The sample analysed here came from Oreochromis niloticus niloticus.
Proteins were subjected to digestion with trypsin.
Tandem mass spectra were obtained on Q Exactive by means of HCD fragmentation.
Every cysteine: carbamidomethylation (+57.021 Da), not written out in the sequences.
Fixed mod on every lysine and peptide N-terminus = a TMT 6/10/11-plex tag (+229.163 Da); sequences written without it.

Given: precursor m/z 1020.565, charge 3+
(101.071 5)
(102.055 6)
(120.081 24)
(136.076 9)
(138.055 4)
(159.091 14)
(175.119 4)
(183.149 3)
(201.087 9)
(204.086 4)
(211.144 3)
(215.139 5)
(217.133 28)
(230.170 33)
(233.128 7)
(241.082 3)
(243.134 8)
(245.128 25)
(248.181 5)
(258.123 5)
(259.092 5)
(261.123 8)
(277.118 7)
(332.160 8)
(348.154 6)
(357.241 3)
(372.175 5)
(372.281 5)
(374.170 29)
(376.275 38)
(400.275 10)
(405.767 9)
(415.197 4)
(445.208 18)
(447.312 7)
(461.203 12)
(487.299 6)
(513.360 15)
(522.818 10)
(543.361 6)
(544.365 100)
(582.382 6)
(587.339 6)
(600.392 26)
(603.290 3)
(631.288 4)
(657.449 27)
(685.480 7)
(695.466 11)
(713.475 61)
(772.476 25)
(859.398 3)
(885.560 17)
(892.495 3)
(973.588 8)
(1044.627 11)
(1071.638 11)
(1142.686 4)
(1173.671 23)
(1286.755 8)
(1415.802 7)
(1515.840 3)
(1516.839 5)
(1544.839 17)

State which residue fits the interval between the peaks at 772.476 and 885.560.
Difference 113.084, in line with leucine or isoleucine (L/I) (residue mass 113.084).

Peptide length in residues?
It contains 23 residues.

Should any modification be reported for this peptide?
No modification to report.

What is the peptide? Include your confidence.
GIISLPYAEIEEPFEAWLDLPAK (near certain)

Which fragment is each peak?
y1 at 376.28, y2 at 447.31, y3 at 544.37, y4 at 657.45, y5 at 772.48, y6 at 885.56, y7 at 1071.64, y8 at 1142.69, y11 at 1515.84, b2 at 400.28, b3 at 513.36, b4 at 600.39, b5 at 713.48, b7 at 973.59, b8 at 1044.63, b9 at 1173.67, b10 at 1286.76, b11 at 1415.80, b12 at 1544.84, b4-H2O at 582.38, b5-H2O at 695.47, a2 at 372.28, a5 at 685.48, a12 at 1516.84, int LP-CO at 183.15, int AE at 201.09, int LP at 211.14, int EI-CO at 215.14, int PF-CO at 217.13, int PY-CO at 233.13, int EE-H2O at 241.08, int EI at 243.13, int PF at 245.13, int AW at 258.12, int EE at 259.09, int PY at 261.12, int FE at 277.12, int PYA at 332.16, int FEA at 348.15, int EIE at 372.18, int EPF at 374.17, int WLD at 415.20, int PFEA at 445.21, int PYAE at 461.20, int PFEAW at 631.29, imm E at 102.06, imm F at 120.08, imm Y at 136.08, imm W at 159.09, intact tag at 230.17

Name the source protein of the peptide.
Zgc:110239 (LOC100705280, A0A669AV73), residues 36 to 58.

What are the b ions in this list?
b2, b3, b4, b5, b7, b8, b9, b10, b11 and b12.